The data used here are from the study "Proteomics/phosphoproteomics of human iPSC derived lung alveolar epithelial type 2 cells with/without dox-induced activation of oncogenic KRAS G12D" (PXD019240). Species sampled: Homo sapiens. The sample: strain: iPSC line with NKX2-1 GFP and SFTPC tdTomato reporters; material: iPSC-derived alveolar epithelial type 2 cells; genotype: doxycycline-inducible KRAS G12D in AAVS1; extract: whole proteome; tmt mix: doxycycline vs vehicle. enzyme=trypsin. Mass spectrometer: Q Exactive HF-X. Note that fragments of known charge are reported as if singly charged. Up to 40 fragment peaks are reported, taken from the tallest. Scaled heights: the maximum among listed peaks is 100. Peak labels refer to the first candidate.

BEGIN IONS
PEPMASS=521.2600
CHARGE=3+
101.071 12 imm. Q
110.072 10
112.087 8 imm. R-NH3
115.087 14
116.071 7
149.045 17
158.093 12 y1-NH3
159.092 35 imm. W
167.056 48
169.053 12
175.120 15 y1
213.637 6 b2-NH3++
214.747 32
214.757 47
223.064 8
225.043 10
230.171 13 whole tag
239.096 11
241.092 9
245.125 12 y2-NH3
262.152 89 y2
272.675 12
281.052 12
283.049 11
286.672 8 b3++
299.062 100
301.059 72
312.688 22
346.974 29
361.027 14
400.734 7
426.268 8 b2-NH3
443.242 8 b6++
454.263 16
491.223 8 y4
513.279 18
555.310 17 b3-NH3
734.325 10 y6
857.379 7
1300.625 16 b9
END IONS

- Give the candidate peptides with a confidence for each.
  (tmt)-RGEQQGWNDSR
Match probability: 99%